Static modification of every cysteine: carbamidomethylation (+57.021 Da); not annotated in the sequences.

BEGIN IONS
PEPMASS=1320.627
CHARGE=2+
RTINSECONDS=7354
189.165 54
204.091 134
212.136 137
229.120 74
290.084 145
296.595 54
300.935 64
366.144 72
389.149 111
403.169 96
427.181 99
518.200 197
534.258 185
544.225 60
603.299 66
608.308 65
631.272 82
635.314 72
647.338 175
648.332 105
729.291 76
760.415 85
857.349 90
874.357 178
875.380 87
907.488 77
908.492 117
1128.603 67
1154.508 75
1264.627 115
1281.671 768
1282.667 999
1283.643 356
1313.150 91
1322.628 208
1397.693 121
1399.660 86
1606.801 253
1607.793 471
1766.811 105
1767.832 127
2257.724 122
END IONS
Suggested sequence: DLCELNECPLDPGGYFIINGSEK (99%)
Modified residues: only the fixed ones
Molecular formula: C114H174N28O40S2
Cleavages seen: 11 of 22
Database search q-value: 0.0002
Measured neutral mass: 2639.239 Da
Explained peaks: 229.120 [b2], 389.149 [b3], 518.200 [b4], 534.258 [y5], 631.272 [b5], 647.338 [y6], 760.415 [y7], 857.349 [b7-NH3], 874.357 [b7], 907.488 [y8], 1264.627 [y12-NH3], 1281.671 [y12], 1282.667 [y12 13C], 1606.801 [y15], 1607.793 [y15 13C], 1766.811 [y16]

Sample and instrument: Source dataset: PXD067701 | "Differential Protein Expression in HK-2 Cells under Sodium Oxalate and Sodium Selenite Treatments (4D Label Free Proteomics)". Sample species: Homo sapiens. enzyme=trypsin. Instrument used: Q Exactive. Fragmentation used: HCD.